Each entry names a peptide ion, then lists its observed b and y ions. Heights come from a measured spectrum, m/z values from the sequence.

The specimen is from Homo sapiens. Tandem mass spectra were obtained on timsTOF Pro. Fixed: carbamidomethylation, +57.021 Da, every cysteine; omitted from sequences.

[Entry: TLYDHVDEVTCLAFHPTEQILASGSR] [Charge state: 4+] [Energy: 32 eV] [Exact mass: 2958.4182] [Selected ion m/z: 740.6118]
262.1510 <2194> = y2
295.6665 <3787> = y6^2
319.1725 <1671> = y3
406.2045 <5820> = y4
416.2378 <2820> = y8^2
422.6954 <1305> = b7^2
477.2416 <10000> = y5
487.2167 <3108> = b8^2
536.7509 <2769> = b9^2
587.2748 <2925> = b10^2
590.3256 <1566> = y6
630.2882 <2089> = b5
648.3387 <1515> = y12^2
667.2901 <3186> = b11^2
703.4097 <2585> = y7
721.8730 <3394> = y13^2
723.8321 <2141> = b12^2
729.3566 <2272> = b6
757.3915 <601> = y14^2
759.3506 <3108> = b13^2
813.9335 <2898> = y15^2
831.4683 <2297> = y8
844.3835 <809> = b7
893.9489 <3264> = y16^2
944.4727 <1985> = y17^2
973.4261 <3264> = b8
1000.4645 <2063> = b17^2
1058.5282 <1619> = y19^2
1061.5586 <1619> = y10
1064.9858 <3394> = b18^2
1072.4945 <2402> = b9
1129.0151 <3811> = b19^2
1158.6113 <2036> = y11
1173.5422 <652> = b10
1185.5571 <2793> = b20^2

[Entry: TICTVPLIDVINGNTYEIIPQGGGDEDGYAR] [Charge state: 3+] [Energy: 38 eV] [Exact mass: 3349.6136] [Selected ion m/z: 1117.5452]
215.1390 <3433> = b2
375.1697 <2747> = b3
575.2858 <2747> = b5
611.2602 <10000> = y12^2
667.8022 <4292> = y13^2
672.3385 <3862> = b6
710.3104 <2146> = y6
898.5067 <3821> = b8
939.3802 <2661> = y9
996.4017 <2146> = y10
1112.6021 <3091> = b10
1221.5131 <3262> = y12
1334.5972 <2576> = y13
1488.7329 <2532> = y28^2

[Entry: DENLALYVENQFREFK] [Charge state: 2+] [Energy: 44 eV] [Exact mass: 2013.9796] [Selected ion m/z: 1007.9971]
472.2038 <3660> = b4
543.2409 <7769> = b5
579.3250 <10000> = y4
656.3250 <4375> = b6
726.3933 <5713> = y5
1047.4993 <804> = b9
1097.5375 <2500> = y8
1359.6692 <804> = y10

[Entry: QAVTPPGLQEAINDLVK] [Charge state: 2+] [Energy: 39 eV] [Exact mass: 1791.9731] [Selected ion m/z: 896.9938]
299.1714 <10000> = b3
400.2191 <4790> = b4
474.2922 <6221> = y4
497.2718 <7983> = b5
651.3461 <3865> = b7
701.4192 <4285> = y6
1029.5575 <4202> = y9
1393.7686 <2101> = y13

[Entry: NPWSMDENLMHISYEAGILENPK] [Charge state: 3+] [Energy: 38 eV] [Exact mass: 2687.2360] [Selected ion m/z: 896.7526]
212.1030 <9014> = b2
398.1823 <3450> = b3
600.3351 <5352> = y5
610.8115 <6196> = y11^2
667.3535 <5142> = y12^2
678.2790 <4365> = b11^2
713.4192 <4436> = y6
734.8210 <6973> = b12^2
735.8830 <10000> = y13^2
770.4407 <1549> = y7
778.3370 <7324> = b13^2
841.4778 <7324> = y8
857.9453 <6763> = y15^2
974.3672 <2676> = b8
1102.5217 <3381> = y19^2
1220.6157 <6055> = y11
1239.0774 <4155> = y21^2
1555.6669 <6763> = b13

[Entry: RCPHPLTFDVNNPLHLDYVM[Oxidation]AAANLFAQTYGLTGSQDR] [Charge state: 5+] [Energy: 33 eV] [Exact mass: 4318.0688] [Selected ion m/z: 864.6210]
418.2045 <5278> = y3
498.7409 <7441> = y9^2
549.2647 <6558> = y10^2
562.2580 <3521> = y5
613.2940 <10000> = y11^2
648.8126 <7119> = y12^2
663.3057 <8638> = y6
669.3246 <5518> = b11^2
831.4145 <10000> = b14^2
833.4112 <6001> = y8
996.4745 <3279> = y9
1097.5222 <4641> = y10
1225.5808 <2480> = y11

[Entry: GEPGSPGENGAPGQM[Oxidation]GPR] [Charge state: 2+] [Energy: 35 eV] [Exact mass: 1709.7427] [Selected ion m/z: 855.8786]
525.2303 <5757> = b6
661.3086 <9595> = y6
758.3614 <4749> = y7
829.3985 <10000> = y8
953.3959 <8789> = b11
1050.4487 <3535> = b12

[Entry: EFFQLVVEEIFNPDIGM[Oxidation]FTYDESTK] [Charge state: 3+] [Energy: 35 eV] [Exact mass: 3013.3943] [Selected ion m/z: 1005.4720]
665.3293 <5570> = b5
742.3254 <10000> = y6
760.3347 <8793> = y13^2
764.3978 <6912> = b6
817.3561 <7782> = y14^2
947.4324 <9596> = y16^2
990.4415 <1543> = y8
992.5088 <4764> = b8
1121.5514 <604> = b9
1126.0092 <3422> = y19^2
1194.4983 <3422> = y10
1234.6354 <3557> = b10
1307.5824 <3355> = y11